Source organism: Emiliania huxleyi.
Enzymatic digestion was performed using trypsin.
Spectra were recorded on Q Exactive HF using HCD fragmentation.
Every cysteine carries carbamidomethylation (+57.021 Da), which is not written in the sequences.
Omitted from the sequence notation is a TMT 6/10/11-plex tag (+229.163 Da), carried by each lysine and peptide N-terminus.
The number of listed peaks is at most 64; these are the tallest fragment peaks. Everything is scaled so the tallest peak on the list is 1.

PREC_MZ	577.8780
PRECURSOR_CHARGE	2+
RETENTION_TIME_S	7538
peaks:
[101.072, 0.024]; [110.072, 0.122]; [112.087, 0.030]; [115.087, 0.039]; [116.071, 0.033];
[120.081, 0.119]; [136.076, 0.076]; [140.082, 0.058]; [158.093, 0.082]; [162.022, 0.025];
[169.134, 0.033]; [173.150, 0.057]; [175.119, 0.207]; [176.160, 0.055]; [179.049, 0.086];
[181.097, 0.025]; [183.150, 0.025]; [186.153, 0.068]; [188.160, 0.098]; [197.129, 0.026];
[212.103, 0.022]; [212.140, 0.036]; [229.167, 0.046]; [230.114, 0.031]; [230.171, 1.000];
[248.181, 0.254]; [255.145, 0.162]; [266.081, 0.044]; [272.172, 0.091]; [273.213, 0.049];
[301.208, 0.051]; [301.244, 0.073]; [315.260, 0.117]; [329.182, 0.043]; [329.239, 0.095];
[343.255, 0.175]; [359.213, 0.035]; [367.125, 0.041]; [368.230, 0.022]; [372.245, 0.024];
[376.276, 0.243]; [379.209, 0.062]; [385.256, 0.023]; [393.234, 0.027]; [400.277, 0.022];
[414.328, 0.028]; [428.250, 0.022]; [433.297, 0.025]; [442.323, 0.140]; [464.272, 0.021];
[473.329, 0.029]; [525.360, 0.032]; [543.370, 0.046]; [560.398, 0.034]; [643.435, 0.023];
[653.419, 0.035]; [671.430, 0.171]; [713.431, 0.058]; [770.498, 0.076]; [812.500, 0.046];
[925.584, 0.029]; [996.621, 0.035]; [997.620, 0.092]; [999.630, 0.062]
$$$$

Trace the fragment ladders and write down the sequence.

Precursor m/z = 577.8780, charge = 2+, neutral mass = 1153.741 Da.

y series read C-terminus first; origin at water plus a proton (19.018):
y1 175.119: +156.101 = R
y2 272.172: +97.053 = P
y3 385.256: +113.084 = L/I
y? 713.431: +328.175 = a gap (residues unknown)
y? 812.500: +99.069 = V
The last y ion falls 342.25 short of MH+, which corresponds to L/I with the terminal +229.16

The b ions, taken from the N-terminus, build up from a proton (1.007):
b1 343.255: +342.248 = L/I with the terminal +229.16
b2 442.323: +99.068 = V
b3 543.370: +101.047 = T
b4 671.430: +128.060 = Q
b5 770.498: +99.068 = V
Remaining mass between the last b ion and MH+ - H2O: 366.24 = a gap (residues unknown)

The assignment is LVTQVLPR, and calculation gives its mass as 1153.739 Da. The masses do not tell L from I, so that choice is not read from the ladders.

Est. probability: 99%
Annotation: 175.119 y1, 272.172 y2, 385.256 y3, 713.431 y6, 812.500 y7, 343.255 b1, 442.323 b2, 543.370 b3, 671.430 b4, 770.498 b5, 158.093 y1-NH3, 255.145 y2-NH3, 368.230 y3-NH3, 525.360 b3-H2O, 653.419 b4-H2O, 315.260 a1, 414.328 a2, 643.435 a4, 329.182 int. VTQ, 428.250 int. VTQV, 101.072 immonium Q, 112.087 immonium R-NH3, 230.171 whole tag